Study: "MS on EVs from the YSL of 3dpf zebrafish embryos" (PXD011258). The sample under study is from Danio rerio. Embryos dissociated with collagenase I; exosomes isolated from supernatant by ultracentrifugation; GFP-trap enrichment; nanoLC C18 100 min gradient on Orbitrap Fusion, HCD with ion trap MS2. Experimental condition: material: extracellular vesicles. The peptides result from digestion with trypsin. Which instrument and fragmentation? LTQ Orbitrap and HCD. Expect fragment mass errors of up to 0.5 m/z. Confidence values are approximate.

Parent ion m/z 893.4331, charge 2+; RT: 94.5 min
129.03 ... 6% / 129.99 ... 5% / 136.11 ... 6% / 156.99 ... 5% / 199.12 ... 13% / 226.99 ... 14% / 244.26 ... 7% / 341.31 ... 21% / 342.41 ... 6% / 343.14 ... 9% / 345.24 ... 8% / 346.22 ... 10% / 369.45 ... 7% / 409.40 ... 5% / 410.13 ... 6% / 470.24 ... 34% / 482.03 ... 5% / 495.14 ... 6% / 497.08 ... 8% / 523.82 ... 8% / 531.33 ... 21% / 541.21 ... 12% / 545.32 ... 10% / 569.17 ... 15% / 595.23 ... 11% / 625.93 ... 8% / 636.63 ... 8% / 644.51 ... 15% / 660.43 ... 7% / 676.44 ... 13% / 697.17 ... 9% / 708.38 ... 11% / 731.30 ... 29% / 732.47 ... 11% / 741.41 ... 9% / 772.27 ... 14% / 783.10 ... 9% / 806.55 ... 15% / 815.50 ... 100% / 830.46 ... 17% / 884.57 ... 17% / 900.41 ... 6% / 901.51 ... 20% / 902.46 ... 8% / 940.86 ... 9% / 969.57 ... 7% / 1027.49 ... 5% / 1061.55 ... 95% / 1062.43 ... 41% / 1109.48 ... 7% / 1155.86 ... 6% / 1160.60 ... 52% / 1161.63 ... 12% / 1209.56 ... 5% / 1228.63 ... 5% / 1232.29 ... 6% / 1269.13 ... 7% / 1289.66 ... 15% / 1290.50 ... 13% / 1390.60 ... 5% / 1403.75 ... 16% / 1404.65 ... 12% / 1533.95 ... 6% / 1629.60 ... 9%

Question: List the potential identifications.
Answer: {"GVPENEVC(+57.02)AVAEWGIR": 0.99}

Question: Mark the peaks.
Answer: 129.03 is a(2); 345.24 is y(3); 531.33 is y(4); 660.43 is y(5); 708.38 is b(7)-NH3; 731.30 is y(6); 732.47 is y(6)+i; 806.55 is y(14)-H2O²⁺; 815.50 is y(14)²⁺; 830.46 is y(7); 884.57 is precursor-H2O²⁺; 901.51 is y(8); 902.46 is y(8)+i; 1027.49 is a(10); 1061.55 is y(9); 1062.43 is y(9)+i; 1109.48 is b(11)-NH3; 1160.60 is y(10); 1161.63 is y(10)+i; 1289.66 is y(11); 1290.50 is y(11)+i; 1403.75 is y(12); 1404.65 is y(12)+i

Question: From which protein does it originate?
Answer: P-type phospholipid transporter (abca1b, E7F2Y6), residues 2035 to 2050.

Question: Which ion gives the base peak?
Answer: The ion at m/z 815.50 is y(14)²⁺, corresponding to the last 14 residues (PENEVCAVAEWGIR), charge 2+.

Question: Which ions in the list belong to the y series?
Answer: y3, y4, y5, y6, y7, y8, y9, y10, y11, y12 and y14.